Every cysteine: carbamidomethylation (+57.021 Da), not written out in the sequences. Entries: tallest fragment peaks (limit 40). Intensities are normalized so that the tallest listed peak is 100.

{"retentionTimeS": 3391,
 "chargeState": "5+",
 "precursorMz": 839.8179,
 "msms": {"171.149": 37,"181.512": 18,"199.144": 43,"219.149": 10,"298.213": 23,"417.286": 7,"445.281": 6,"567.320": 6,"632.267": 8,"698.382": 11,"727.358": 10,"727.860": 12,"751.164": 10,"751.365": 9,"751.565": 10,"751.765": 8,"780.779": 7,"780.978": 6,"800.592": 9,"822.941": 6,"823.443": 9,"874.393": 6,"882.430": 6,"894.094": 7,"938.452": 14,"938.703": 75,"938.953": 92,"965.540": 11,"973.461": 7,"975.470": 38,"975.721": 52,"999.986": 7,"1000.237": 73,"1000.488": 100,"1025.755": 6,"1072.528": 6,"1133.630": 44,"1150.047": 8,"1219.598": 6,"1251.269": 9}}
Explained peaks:
ion	m/z
y8+	973.461
y9+	1072.528
y10+	1219.598
y12++	727.358
b2+	199.144
b3+	298.213
b4+	445.281
a2+	171.149
a4+	417.286
y12++ iso1	727.860
Ranked matches:
  VVVFPEGNRPEYEELAEDIKQGLEPHFVSSYDQVFK (60%)
Observed mass: 4194.053 Da

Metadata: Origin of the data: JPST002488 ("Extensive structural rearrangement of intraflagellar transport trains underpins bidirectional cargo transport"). The biological material was derived from Chlamydomonas reinhardtii. Sample conditions: strain: CC-4422 (dhc1b-3, mt+); genotype: dhc1b-3 temperature-sensitive dynein-2 heavy chain mutant; material: cilia; treatment: 34 °C for 10 hours, in situ DSSO cross-linking; medium: Tris-acetate-phosphate (TAP); extract: DSSO cross-linked peptides, size exclusion chromatography fraction; fraction: SEC A4. Proteolytic enzyme: trypsin. The measurements were made on Orbitrap Eclipse.